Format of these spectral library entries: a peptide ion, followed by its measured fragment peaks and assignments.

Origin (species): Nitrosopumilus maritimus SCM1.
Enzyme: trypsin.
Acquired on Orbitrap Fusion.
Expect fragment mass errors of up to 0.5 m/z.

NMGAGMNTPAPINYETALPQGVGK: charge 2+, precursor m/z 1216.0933
1. 168.09 ... 9%
2. 186.13 ... 9% (y2-H2O)
3. 204.16 ... 8% (y2)
4. 259.15 ... 24%
5. 260.10 ... 6%
6. 277.14 ... 10%
7. 283.21 ... 6%
8. 360.26 ... 11% (y4)
9. 382.21 ... 8%
10. 401.23 ... 8%
11. 431.24 ... 6% (b5)
12. 486.30 ... 8%
13. 529.29 ... 19%
14. 532.25 ... 7%
15. 545.25 ... 16% (b6-NH3)
16. 546.25 ... 6% (b6-NH3 isotope)
17. 547.26 ... 28%
18. 548.28 ... 9%
19. 562.24 ... 6% (b6)
20. 563.28 ... 15%
21. 585.44 ... 86% (y6)
22. 586.41 ... 11% (y6 isotope)
23. 654.44 ... 16%
24. 655.45 ... 12%
25. 656.43 ... 8%
26. 669.29 ... 12%
27. 698.47 ... 15% (y7)
28. 759.36 ... 8% (b8-H2O)
29. 760.35 ... 8%
30. 769.51 ... 7% (y8)
31. 777.35 ... 14% (b8)
32. 783.43 ... 7%
33. 784.41 ... 6%
34. 785.37 ... 9%
35. 823.37 ... 8%
36. 870.51 ... 7% (y9)
37. 912.51 ... 7%
38. 921.05 ... 100%
39. 921.52 ... 80%
40. 922.02 ... 30%
41. 922.53 ... 10%
42. 945.42 ... 6% (b10)
43. 999.57 ... 6% (y10)
44. 1050.07 ... 17%
45. 1050.52 ... 9%
46. 1051.05 ... 7%
47. 1070.62 ... 7%
48. 1106.64 ... 6%
49. 1142.61 ... 10%
50. 1143.11 ... 11%
51. 1244.07 ... 12%
52. 1244.59 ... 12%
53. 1245.10 ... 9%
54. 1276.74 ... 10% (y12)
55. 1486.90 ... 24% (y14)
56. 1487.85 ... 13% (y14 isotope)
57. 1654.97 ... 35% (y16)
58. 1655.93 ... 27% (y16 isotope)
59. 1756.00 ... 6% (y17)
60. 1819.00 ... 8%
61. 1819.99 ... 12%
62. 1821.03 ... 11%
63. 1822.09 ... 9%
64. 1823.00 ... 6%
Probability correct: 0.99

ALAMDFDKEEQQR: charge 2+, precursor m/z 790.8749
1. 129.11 ... 9%
2. 157.11 ... 63% (a2 or y1-H2O)
3. 158.14 ... 6%
4. 175.15 ... 27% (y1)
5. 185.15 ... 88% (b2)
6. 186.15 ... 8%
7. 203.10 ... 9%
8. 211.19 ... 7%
9. 239.12 ... 9%
10. 247.10 ... 8%
11. 256.24 ... 96% (b3)
12. 257.22 ... 16%
13. 303.24 ... 8% (y2)
14. 311.20 ... 8%
15. 318.17 ... 25%
16. 387.23 ... 7% (b4)
17. 431.31 ... 26% (y3)
18. 432.31 ... 9% (y3 isotope)
19. 502.31 ... 17% (b5)
20. 540.36 ... 28% (y8^2)
21. 540.84 ... 16%
22. 560.37 ... 37% (y4)
23. 561.35 ... 9% (y4 isotope)
24. 597.87 ... 24% (y9^2)
25. 598.36 ... 16%
26. 598.87 ... 6%
27. 663.35 ... 44% (y10^2)
28. 663.85 ... 46%
29. 664.34 ... 15%
30. 689.41 ... 46% (y5)
31. 689.90 ... 9% (y11-H2O^2)
32. 690.38 ... 23%
33. 698.91 ... 100% (y11^2)
34. 699.40 ... 96%
35. 699.88 ... 40%
36. 755.41 ... 20% (y12^2)
37. 755.91 ... 20%
38. 756.52 ... 11%
39. 764.42 ... 7% (b7)
40. 773.48 ... 8%
41. 781.91 ... 19% (precursor-H2O^2)
42. 782.45 ... 24%
43. 782.91 ... 13%
44. 783.34 ... 8%
45. 817.51 ... 70% (y6)
46. 818.46 ... 24% (y6 isotope)
47. 819.51 ... 11%
48. 932.48 ... 56% (y7)
49. 933.54 ... 30% (y7 isotope)
50. 1079.55 ... 66% (y8)
51. 1080.59 ... 38% (y8 isotope)
52. 1081.57 ... 11%
53. 1150.58 ... 6% (b10)
54. 1177.64 ... 15% (y9-NH3)
55. 1194.62 ... 88% (y9)
56. 1195.63 ... 57% (y9 isotope)
57. 1196.66 ... 17%
58. 1308.62 ... 8% (y10-NH3)
59. 1325.62 ... 33% (y10)
60. 1326.65 ... 24% (y10 isotope)
61. 1327.69 ... 8%
62. 1396.72 ... 35% (y11)
63. 1397.68 ... 35% (y11 isotope)
64. 1398.66 ... 11%
Probability correct: 0.99

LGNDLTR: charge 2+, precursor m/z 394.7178
1. 87.16 ... 8%
2. 102.16 ... 5%
3. 110.19 ... 7%
4. 129.22 ... 16%
5. 130.12 ... 5%
6. 136.13 ... 6%
7. 143.21 ... 10% (a2)
8. 147.18 ... 8%
9. 157.17 ... 6% (y1-H2O)
10. 158.14 ... 3%
11. 171.19 ... 14% (b2)
12. 175.18 ... 20% (y1)
13. 185.18 ... 3%
14. 215.23 ... 11%
15. 216.24 ... 3%
16. 234.25 ... 4%
17. 243.20 ... 3%
18. 246.27 ... 10%
19. 256.18 ... 3%
20. 259.24 ... 8% (y2-NH3)
21. 272.21 ... 4%
22. 276.25 ... 13% (y2)
23. 287.18 ... 4%
24. 292.77 ... 4%
25. 310.22 ... 3%
26. 313.18 ... 8%
27. 331.20 ... 10%
28. 341.82 ... 12%
29. 355.26 ... 4%
30. 359.32 ... 6%
31. 372.28 ... 4%
32. 375.33 ... 3%
33. 381.76 ... 3%
34. 389.39 ... 25% (y3)
35. 390.32 ... 7% (y3 isotope)
36. 397.28 ... 4%
37. 416.31 ... 3%
38. 426.25 ... 3%
39. 427.71 ... 3%
40. 430.31 ... 4%
41. 443.39 ... 3%
42. 444.28 ... 8%
43. 462.29 ... 5%
44. 471.34 ... 6%
45. 488.37 ... 3%
46. 504.34 ... 16% (y4)
47. 505.36 ... 3% (y4 isotope)
48. 512.33 ... 3%
49. 517.39 ... 5%
50. 518.35 ... 3%
51. 545.44 ... 25%
52. 546.40 ... 4%
53. 601.35 ... 6% (y5-NH3)
54. 618.40 ... 30% (y5)
55. 619.40 ... 9% (y5 isotope)
56. 632.42 ... 7%
57. 633.45 ... 3%
58. 658.36 ... 20% (y6-NH3)
59. 659.37 ... 6% (y6-NH3 isotope)
60. 675.41 ... 100% (y6)
61. 676.37 ... 33% (y6 isotope)
62. 682.45 ... 5%
63. 689.46 ... 30%
64. 690.43 ... 11%
Probability correct: 0.99